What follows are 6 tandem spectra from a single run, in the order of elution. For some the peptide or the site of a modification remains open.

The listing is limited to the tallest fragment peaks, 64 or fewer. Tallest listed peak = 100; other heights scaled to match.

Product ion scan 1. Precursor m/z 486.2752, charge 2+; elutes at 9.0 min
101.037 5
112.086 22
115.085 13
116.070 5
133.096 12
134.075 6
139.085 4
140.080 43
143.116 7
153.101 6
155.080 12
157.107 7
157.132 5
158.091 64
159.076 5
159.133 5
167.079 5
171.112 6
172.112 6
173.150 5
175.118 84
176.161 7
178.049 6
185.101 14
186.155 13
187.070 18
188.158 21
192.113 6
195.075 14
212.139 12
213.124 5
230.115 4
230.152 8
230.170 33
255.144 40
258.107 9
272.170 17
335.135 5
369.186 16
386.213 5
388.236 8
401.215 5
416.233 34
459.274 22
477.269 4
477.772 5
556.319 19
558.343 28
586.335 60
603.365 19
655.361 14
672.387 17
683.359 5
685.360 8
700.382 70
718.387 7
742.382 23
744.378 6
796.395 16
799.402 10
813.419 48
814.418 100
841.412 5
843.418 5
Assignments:
y1	175.118
y2	272.170
y3	386.213
y5	556.319
y6	685.360
b2	416.233
b4	586.335
b5	700.382
y1-H2O	157.107
y1-NH3	158.091
y2-NH3	255.144
y3-NH3	369.186
b5-NH3	683.359
a2	388.236
a3	459.274
a4	558.343
a5	672.387
prec-H2O 2+	477.269
AV-CO internal	143.116
AV internal	171.112
imm R-NH3	112.086
whole tag	230.170
Proposed sequence: [TMT6plex]-GEAVNPR - likely, 65%

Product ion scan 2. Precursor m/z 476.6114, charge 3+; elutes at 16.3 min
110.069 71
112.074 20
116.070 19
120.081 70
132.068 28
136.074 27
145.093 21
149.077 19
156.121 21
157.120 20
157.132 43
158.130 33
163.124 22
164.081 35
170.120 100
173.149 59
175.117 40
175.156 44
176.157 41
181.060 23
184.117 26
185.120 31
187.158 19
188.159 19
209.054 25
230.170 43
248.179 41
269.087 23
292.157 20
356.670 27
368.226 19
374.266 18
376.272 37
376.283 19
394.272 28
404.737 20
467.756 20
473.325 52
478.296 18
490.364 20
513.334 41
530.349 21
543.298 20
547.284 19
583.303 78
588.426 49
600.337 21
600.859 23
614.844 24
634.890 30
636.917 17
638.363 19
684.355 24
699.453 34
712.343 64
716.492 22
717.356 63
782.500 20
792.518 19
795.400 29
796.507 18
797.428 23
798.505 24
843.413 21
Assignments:
y1	376.272
y3	588.426
y4	716.492
b1 2+	184.117
b3	583.303
b3 2+	292.157
b4	712.343
b4 2+	356.670
y4-NH3	699.453
imm H	110.069
whole tag	230.170
Proposed sequence: [TMT6plex]-HTDEQVLK[TMT6plex] - possible, 40%

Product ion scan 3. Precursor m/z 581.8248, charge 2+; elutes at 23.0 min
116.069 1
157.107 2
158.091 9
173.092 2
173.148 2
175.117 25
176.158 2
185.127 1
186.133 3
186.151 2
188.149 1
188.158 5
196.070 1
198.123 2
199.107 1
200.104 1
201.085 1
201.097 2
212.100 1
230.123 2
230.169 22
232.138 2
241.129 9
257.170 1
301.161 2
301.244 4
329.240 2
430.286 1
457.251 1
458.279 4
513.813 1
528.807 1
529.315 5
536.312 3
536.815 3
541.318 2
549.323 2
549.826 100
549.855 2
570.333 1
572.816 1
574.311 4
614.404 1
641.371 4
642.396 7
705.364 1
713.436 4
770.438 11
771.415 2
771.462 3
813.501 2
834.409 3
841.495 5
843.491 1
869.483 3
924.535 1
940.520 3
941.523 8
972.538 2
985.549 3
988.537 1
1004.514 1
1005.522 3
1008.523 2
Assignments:
y1	175.117
y7	705.364
y8	834.409
b1	329.240
b2	458.279
b3	529.315
b4	642.396
b5	713.436
b7	841.495
b8	988.537
y1-H2O	157.107
y1-NH3	158.091
y5-CH4SO	457.251
y6-CH4SO	570.333
y7-CH4SO	641.371
b8-CH4SO	924.535
a1	301.244
a2	430.286
a4	614.404
a7	813.501
prec-CH4SO 2+	549.826
prec-H2O 2+	572.816
AGA internal	200.104
whole tag	230.169
Proposed sequence: [TMT6plex]-VEALAGAM[Oxidation]R - probable, 90%
Protein: Inositol-1-monophosphatase (HaLaN_07609, A0A699YNZ2) | Order not fixed by the main ion series: G6-A7

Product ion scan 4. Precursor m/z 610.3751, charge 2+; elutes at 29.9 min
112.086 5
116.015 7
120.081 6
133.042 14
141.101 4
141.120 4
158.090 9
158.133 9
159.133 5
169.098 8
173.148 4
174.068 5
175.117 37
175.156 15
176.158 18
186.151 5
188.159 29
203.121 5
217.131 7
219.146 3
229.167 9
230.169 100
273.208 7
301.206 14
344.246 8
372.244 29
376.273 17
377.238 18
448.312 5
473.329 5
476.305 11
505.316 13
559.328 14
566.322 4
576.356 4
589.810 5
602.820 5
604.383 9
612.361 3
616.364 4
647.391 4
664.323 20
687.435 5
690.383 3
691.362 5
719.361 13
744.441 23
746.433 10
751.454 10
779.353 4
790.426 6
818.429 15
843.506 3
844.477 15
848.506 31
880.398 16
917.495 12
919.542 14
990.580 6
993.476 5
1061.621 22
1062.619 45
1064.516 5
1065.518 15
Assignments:
y1	376.273
y2	505.316
y3	604.383
y4	751.454
y5	848.506
y6	919.542
b1	301.206
b2	372.244
b4	616.364
b6	844.477
a2	344.246
imm F	120.081
whole tag	230.169
Proposed sequence: [TMT6plex]-AAPFVEK[TMT6plex] - probable, 85%
Order not fixed by the main ion series: none

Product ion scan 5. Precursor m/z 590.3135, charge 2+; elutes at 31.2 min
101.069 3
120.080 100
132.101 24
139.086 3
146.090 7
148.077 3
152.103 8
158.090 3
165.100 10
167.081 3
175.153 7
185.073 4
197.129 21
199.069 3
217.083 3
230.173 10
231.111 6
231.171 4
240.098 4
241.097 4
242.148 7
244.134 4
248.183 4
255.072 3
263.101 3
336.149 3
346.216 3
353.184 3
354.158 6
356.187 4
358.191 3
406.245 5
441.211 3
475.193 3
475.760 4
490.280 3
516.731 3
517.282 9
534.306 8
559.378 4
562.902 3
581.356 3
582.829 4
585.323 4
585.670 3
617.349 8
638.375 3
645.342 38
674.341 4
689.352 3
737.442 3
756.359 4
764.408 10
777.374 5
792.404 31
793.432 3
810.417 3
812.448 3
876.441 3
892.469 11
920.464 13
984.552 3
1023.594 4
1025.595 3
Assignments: no ion series assigned
Proposed sequence: unknown

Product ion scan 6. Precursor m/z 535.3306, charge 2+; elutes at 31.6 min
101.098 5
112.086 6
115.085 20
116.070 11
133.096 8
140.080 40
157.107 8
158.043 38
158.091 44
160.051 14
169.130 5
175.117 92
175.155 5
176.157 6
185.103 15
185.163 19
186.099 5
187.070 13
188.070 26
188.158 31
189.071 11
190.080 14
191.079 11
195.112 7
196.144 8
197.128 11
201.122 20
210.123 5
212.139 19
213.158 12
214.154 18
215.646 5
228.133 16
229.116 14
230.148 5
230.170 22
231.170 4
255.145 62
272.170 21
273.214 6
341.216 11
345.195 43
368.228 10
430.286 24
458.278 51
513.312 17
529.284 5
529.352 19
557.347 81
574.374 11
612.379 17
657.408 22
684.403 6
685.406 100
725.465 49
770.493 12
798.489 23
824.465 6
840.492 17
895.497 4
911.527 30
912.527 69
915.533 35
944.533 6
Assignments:
y1	175.117
y2	272.170
y4	513.312
y5	612.379
y6	725.465
b1	345.195
b2	458.278
b3	557.347
b4	685.406
b5	798.489
y1-H2O	157.107
y1-NH3	158.091
y2-NH3	255.145
y3-NH3	368.228
a2	430.286
a3	529.352
a4	657.408
a5	770.493
LV-CO internal	185.163
LV internal	213.158
VQ internal	228.133
LVQ internal	341.216
imm R-NH3	112.086
whole tag	230.170
Proposed sequence: [TMT6plex]-DLVQIPR - likely, 80%

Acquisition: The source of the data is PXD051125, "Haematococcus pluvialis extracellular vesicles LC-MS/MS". Cleaved with trypsin.